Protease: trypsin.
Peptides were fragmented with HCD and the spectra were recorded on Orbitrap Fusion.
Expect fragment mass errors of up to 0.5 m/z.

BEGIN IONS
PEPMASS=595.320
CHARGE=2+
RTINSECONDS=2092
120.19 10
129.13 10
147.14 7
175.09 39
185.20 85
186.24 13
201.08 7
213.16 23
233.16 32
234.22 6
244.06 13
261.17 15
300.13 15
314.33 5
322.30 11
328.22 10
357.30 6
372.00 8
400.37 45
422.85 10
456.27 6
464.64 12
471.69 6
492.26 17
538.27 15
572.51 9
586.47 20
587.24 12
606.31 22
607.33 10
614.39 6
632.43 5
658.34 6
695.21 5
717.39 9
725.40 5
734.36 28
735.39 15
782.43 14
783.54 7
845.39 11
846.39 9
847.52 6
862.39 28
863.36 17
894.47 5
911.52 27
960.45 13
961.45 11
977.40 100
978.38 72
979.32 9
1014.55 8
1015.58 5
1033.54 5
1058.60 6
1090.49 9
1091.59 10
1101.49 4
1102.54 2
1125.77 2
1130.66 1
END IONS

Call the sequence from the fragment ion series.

Precursor neutral mass is 1188.625 Da (m/z 595.320, charge state 2+).

With water plus a proton (19.018) as the starting point, the y ladder from the C-terminus reads:
y1 175.09: +156.07 = R
y2 322.30: +147.21 = F
y4 492.26: +169.96 = maybe A + V, or G + L/I; order not shown
y5 606.31: +114.05 = N
y6 734.36: +128.05 = K/Q
y7 862.39: +128.03 = K/Q
y8 977.40: +115.01 = D
y9 1090.49: +113.09 = L/I
Difference between MH+ and the last y ion: 99.14 = V

b series, N-terminal end first, starting from the mass of a proton (1.007):
b2 213.16: +212.15 = maybe D + P, or L/I + V; order not shown
b3 328.22: +115.06 = D
b4 456.27: +128.05 = K/Q

Reading, N- to C-terminus: VLD(K/Q)(K/Q)N{169.96}FR (unresolved stretches are given as masses). Each L may be isoleucine.

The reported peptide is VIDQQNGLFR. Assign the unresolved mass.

169.96 Da is GL, whose residues add up to 170.106.
Whole peptide: calculated 1188.625 Da, measured 1188.625.

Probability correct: 99%
Ion assignments: 120.19: Imm-F; 175.09: y1; 185.20: a2; 213.16: b2; 300.13: a3; 322.30: y2; 328.22: b3; 456.27: b4; 492.26: y4; 586.47: p-H2O^2+; 606.31: y5; 607.33: y5 13C; 717.39: y6-NH3; 734.36: y6; 735.39: y6 13C; 845.39: y7-NH3; 862.39: y7; 863.36: y7 13C; 960.45: y8-NH3; 977.40: y8; 978.38: y8 13C; 1090.49: y9